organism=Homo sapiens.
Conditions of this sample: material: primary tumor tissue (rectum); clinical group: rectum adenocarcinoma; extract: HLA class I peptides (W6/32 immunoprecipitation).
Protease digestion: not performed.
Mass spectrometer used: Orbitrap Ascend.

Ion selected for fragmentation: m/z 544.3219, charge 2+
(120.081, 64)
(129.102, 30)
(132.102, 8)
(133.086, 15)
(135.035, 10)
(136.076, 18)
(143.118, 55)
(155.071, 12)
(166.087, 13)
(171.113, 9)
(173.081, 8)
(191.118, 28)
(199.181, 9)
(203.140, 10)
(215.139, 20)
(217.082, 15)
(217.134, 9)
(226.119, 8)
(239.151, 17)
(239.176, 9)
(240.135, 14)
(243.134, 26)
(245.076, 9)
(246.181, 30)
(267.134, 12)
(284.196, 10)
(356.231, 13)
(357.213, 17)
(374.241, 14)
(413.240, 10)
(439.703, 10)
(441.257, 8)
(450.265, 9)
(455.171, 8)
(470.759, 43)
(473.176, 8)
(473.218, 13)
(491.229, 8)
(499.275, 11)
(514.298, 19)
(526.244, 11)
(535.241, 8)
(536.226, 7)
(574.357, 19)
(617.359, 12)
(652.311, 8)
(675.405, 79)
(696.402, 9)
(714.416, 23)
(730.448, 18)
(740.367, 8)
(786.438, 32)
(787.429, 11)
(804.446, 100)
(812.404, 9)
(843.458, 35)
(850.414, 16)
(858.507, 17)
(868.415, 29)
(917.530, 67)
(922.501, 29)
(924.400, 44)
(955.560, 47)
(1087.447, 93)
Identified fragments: 246.181 y2 +KV; 374.241 y3 +Q; 574.357 y5 +TV; 675.405 y6 +T; 804.446 y7 +E; 917.530 y8 +L; 171.113 b2 +GL; 284.196 b3 +L; 413.240 b4 +E; 356.231 y3-H2O; 357.213 y3-NH3; 786.438 y7-H2O; 450.265 y8-H2O++; 143.118 a2
Best candidate: GLLETTVQKV
ID confidence: high
Modifications: none | Elemental formula: C48H86N12O16 | Mass error: +0.7 ppm | Explained intensity: 33% | Protein: U4/U6.U5 tri-snRNP-associated protein 1 (SART1, O43290) | Location: 649-658 | Protein's organism: Homo sapiens